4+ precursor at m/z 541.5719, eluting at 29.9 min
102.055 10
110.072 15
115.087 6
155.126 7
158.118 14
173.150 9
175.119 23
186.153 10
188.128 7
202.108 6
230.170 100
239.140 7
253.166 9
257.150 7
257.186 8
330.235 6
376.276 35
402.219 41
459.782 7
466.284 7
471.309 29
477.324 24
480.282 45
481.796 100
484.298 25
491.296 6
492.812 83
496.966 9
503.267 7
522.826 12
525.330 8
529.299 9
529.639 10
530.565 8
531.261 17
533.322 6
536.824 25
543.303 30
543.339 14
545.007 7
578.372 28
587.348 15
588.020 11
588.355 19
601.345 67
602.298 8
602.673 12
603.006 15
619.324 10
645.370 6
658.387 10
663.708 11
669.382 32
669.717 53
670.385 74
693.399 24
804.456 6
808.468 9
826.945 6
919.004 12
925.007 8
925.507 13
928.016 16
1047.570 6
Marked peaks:
376.276 y1 +K[+229.1629]
477.324 y2 +T
578.372 y3 +T
693.399 y4 +D
481.796 y6 2+ +IR
545.007 y10 3+
588.020 y11 3+ +E
402.219 b2 +[+229.1629]-GD
531.261 b3 +E
602.298 b4 +A
480.282 b5 2+ +K[+229.1629]
536.824 b6 2+ +L
601.345 b7 2+ +E
529.299 b10 3+ +IRD
503.267 a3
102.055 imm E
230.170 cleaved tag
588.355 y11 3+ M+1
Interpretation: [+229.1629]-GDEAK[+229.1629]LEIRDTTK[+229.1629], probability 99%
Matched intensity: 45%
Backbone bonds with an ion: 10 of 12
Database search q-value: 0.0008
Organism: Mus musculus
Measured neutral mass: 2162.258 Da
Order not fixed by the main ion series: G1-D2, I8-R9

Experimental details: Origin (species): Mus musculus. Recorded for this sample: strain: C57BL/6 background; material: tibialis anterior muscle; health: mixed: healthy and Duchenne muscular dystrophy models; time: 16 weeks of age; multiplexed genotypes: wild type, mdx, mdx52 (3 mice each); fraction: IEF fraction 61. Proteolytic enzyme: trypsin. Fragment spectra were generated by HCD and measured on Q Exactive.